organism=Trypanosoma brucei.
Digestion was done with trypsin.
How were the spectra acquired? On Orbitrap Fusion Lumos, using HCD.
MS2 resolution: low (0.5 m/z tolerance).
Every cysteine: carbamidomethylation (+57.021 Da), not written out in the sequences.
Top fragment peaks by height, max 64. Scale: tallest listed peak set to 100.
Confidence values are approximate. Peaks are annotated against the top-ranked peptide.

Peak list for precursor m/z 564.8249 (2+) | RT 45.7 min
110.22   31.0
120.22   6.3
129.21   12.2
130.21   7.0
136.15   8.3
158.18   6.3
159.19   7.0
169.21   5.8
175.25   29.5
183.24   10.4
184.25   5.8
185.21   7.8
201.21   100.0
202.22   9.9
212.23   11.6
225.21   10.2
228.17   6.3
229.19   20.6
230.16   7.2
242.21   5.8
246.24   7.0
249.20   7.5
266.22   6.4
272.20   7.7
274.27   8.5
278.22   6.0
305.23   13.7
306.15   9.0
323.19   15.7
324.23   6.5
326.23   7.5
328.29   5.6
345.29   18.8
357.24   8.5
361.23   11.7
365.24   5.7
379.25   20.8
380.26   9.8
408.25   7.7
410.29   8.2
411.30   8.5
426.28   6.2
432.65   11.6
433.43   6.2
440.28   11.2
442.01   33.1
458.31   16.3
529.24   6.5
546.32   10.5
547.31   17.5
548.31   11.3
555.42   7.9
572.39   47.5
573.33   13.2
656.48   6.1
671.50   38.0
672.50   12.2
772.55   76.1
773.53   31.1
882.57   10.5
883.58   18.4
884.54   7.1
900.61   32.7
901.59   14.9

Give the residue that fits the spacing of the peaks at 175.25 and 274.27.
The gap is 99.02, which matches valine (V), residue mass 99.07.

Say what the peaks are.
y1 +R at 175.25, y2 +V at 274.27, y3 +A at 345.29, y5 +NL at 572.39, y6 +V at 671.50, y7 +T at 772.55, y8 +Q at 900.61, b2 +DL at 229.19, b3 +Q at 357.24, y1-NH3 at 158.18, y3-NH3 at 328.29, y5-NH3 at 555.42, y8-H2O at 882.57, y8-NH3 at 883.58, y8-H2O++ at 442.01, b4-H2O at 440.28, a2 at 201.21, b4 or y4 at 458.31, y5 M+1 at 573.33, y6 M+1 at 672.50, y7 M+1 at 773.53, y8-NH3 M+1 at 884.54, y8 M+1 at 901.59

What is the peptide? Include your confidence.
DLQTVNLAVR
Confidence: secure, 99%

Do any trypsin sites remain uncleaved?
The peptide contains none.

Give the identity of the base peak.
That peak, m/z 201.21, is a2: the first 2 residues (DL), charge 1+, minus CO.

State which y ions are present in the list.
y1, y2, y3, y5, y6, y7 and y8.

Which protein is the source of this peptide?
Prohibitin (Tb10.70.2920, Q4FKP3), residues 105 to 114.